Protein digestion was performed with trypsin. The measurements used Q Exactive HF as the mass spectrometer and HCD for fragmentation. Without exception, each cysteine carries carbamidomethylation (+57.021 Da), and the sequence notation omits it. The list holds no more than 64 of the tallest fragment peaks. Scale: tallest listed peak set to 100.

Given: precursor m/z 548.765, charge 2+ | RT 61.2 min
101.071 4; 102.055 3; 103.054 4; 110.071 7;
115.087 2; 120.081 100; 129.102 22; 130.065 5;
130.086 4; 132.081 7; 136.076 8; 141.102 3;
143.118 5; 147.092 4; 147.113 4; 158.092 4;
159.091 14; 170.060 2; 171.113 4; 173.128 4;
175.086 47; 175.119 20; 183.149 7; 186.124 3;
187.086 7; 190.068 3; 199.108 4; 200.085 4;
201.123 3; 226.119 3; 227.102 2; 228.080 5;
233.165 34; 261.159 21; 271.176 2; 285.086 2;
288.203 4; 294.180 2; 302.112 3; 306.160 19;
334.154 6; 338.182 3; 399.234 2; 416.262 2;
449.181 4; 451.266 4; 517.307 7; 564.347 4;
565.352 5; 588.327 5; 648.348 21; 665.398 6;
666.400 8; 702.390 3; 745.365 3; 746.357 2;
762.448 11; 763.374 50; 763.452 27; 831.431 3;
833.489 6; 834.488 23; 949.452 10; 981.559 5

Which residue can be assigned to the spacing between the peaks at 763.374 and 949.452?
The distance between the peaks is 186.078, which fits the residue mass of tryptophan (W), 186.079.

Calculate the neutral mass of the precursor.
From (m/z − 1.00728) × 2 we get 1095.515 Da.

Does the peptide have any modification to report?
None to report.

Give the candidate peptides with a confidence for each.
1) FWDMTQLR	0.99

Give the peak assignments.
imm Q (101.071); imm F (120.081); y1-NH3 (158.092); imm W (159.091); y1 (175.119); y2-NH3 (271.176); y2 (288.203); internal WD (302.112); a2 (306.160); b2 (334.154); y3-NH3 (399.234); y3 (416.262); b3 (449.181); y4 (517.307); y5 (648.348); y6-H2O (745.365); y6 (763.374); y7 (949.452)